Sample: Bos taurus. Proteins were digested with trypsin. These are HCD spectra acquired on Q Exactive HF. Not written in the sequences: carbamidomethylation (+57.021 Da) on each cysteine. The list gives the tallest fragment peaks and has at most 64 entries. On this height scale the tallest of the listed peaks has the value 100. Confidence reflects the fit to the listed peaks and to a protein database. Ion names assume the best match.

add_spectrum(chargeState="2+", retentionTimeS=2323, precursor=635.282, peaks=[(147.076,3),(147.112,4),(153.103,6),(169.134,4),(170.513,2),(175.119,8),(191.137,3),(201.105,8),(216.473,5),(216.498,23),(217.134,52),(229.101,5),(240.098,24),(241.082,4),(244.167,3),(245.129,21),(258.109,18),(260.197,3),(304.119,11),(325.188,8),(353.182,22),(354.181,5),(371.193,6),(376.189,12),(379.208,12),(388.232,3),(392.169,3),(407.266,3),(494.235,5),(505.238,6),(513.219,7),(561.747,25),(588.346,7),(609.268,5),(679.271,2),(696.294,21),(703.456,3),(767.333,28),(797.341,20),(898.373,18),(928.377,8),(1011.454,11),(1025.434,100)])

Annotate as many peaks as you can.
175.119 is y(1) +R; 376.189 is y(3) +NS; 505.238 is y(4) +E; 797.341 is y(6) +YE; 928.377 is y(7) +M; 1025.434 is y(8) +P; 513.219 is y(8)++; 561.747 is y(9)++ +P; 245.129 is b(2) +FP; 217.134 is a(2); 201.105 is int. PM-CO; 229.101 is int. PM

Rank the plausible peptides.
1) FPPMYEENSR 0.99

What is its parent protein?
Secretogranin-2 (SCG2, P20616), residues 165 to 174.

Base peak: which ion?
m/z 1025.434 corresponds to y(8), i.e. the last 8 residues (PMYEENSR), charge 1+.